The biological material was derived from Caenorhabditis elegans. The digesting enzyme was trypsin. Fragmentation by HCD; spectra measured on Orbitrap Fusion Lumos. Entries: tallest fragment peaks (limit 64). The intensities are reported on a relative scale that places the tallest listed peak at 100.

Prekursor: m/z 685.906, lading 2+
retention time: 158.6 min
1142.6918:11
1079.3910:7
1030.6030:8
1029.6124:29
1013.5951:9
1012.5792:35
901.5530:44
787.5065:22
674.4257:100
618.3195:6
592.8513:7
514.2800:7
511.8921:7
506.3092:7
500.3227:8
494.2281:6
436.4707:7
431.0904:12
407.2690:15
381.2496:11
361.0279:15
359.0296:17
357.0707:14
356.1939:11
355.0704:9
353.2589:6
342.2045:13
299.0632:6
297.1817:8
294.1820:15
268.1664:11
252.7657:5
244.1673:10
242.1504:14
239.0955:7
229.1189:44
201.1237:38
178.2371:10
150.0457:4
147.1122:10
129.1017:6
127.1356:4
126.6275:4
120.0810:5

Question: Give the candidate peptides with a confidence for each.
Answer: DLIQNLPGLLFK (prob. 0.99)

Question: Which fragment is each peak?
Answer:
- imm F, 120.08
- y1-H2O, 129.10
- y1, 147.11
- a2, 201.12
- b2, 229.12
- internal IQ, 242.15
- internal LPG, 268.17
- y2, 294.18
- b3, 342.20
- internal IQN, 356.19
- internal LPGL, 381.25
- y3, 407.27
- y6, 674.43
- y7, 787.51
- y8, 901.55
- y9-NH3, 1012.58
- y9, 1029.61
- y10, 1142.69

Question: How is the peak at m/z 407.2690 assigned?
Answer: You are looking at y3 at m/z 407.2690, which corresponds to the last 3 residues (LFK), charge 1+.

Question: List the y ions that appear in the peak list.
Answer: y1, y2, y3, y6, y7, y8, y9 and y10.